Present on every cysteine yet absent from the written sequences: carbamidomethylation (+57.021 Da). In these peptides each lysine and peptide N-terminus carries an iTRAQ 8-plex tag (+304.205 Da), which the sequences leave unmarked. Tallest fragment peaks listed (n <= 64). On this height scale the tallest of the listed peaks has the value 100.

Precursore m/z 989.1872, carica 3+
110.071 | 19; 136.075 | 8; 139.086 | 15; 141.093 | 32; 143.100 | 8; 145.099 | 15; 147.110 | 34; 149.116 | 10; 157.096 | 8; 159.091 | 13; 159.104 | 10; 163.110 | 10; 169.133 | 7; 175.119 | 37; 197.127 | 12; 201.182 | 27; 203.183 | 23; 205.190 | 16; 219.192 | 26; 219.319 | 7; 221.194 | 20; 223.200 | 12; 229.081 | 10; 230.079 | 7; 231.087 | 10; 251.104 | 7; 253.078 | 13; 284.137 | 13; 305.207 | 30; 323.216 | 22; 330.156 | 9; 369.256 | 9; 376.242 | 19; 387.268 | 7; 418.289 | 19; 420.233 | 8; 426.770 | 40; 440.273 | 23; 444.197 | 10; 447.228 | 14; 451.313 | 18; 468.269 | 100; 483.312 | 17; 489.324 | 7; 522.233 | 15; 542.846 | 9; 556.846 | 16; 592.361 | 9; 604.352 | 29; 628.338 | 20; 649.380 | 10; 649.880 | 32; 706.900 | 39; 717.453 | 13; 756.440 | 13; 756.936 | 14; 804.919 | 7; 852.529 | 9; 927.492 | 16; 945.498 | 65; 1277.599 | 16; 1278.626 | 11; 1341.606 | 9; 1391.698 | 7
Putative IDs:
1) KDLFANIVMSGGTTMYPGIADR (medium)
2) KDLFANNVLSGGTTM(+15.99)YPGIADR at M+1 (very low)
The fragments do not clearly separate these candidates.
Precursor neutral mass: 2964.540 Da
Annotated peaks, assuming the first:
b2(2+)	426.77
y1	175.12
y6	628.34
b3(2+)	483.31
b4(2+)	556.85
b6(2+)	649.38
b2	852.53
b1(2+)	369.26
b5(2+)	592.36
Imm-Y	136.08

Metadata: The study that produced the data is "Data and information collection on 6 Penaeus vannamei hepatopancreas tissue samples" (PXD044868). Taxonomy: Penaeus vannamei. Shrimp (Penaeus vannamei) were injected with dsRNA against interferon regulatory factor (PvIRF) or control EGFP dsRNA, then infected with white spot syndrome virus 12 h later. Hepatopancreas was collected 12 h after infection, pooled into three subgroups per group, and profiled by iTRAQ quantitative proteomics. Sample details: material: hepatopancreas; treatment: white spot syndrome virus infection; time: 12 h post infection. Proteolysis was carried out with trypsin. Measured on Q Exactive HF.